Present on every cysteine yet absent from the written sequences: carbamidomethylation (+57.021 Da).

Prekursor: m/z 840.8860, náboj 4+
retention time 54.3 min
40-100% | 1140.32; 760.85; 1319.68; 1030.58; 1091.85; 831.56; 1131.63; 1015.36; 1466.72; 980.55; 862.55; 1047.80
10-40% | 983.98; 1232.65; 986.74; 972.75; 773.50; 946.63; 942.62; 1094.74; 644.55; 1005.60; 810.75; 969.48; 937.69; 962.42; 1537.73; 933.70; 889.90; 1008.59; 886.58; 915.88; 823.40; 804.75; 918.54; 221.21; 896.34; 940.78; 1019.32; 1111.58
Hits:
1. GYVTPVKDQGQCGSCWAFSTTGSLEGQHFR (secure, 99%)
Monoisotopic mass: 3359.5088 Da
Protein: Procathepsin L (CTSL, A0A6J0UL99)
Location: 127-156
Species: Pogona vitticeps
Order taken from the database: G1-Y2, V3-V6, K7-Q11, C12-S14, G22-S23, G26-R30
Explained peaks: 644.55 y5, 773.50 y6, 886.58 y7, 1030.58 y9, 1131.63 y10, 1232.65 y11, 1319.68 y12, 1466.72 y13, 1537.73 y14, 862.55 y15 2+, 942.62 y16 2+, 1094.74 y19 2+, 915.88 y24 3+, 1047.80 y28 3+, 221.21 b2, 933.70 y16-H2O 2+, 1005.60 y18-H2O 2+, 810.75 b15-H2O 2+ or b15-NH3 2+

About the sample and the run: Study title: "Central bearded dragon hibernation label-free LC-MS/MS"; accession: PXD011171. This sample is of Pogona vitticeps origin. The enzyme used for digestion was trypsin. Data were collected on Orbitrap Fusion Lumos. Fragment masses are of low resolution, good to about 0.5 m/z.